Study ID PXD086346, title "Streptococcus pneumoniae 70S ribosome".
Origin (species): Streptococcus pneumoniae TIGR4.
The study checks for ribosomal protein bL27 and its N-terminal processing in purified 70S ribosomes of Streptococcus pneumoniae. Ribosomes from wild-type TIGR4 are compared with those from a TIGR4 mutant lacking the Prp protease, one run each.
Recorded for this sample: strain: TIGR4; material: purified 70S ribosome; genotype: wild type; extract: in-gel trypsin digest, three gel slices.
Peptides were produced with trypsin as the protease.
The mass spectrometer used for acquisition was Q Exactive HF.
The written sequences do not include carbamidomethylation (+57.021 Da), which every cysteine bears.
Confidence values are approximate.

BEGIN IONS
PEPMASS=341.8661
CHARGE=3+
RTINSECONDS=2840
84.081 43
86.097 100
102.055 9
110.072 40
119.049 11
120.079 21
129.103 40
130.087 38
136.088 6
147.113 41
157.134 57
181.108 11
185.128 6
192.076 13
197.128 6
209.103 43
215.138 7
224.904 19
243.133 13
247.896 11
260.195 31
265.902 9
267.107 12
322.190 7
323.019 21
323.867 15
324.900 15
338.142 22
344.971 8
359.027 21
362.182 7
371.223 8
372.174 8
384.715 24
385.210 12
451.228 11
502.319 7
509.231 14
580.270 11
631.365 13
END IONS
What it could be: {"ALAHELELK": "99%"}
Modified residues: none; Monoisotopic mass: 1022.5760 Da; Error: +0.4 ppm; Share of listed intensity explained: 70%; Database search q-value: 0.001; Taxon: Streptococcus pneumoniae; Neutral mass: 1022.576 Da; Order not fixed by the main ion series: A1-L2, L6-E7
Interpreted peaks:
- 84.081: imm(K-NH3)
- 86.097: imm(L/I)
- 102.055: imm(E)
- 110.072: imm(H)
- 129.103: y1-H2O
- 130.087: y1-NH3
- 147.113: y1
- 157.134: a2
- 181.108: int AH-CO
- 185.128: b2
- 209.103: int AH
- 215.138: int EL-CO
- 243.133: int EL
- 260.195: y2
- 267.107: int HE
- 372.174: int ELE
- 384.715: y6^2
- 451.228: int LAHE
- 502.319: y4
- 509.231: int HELE
- 631.365: y5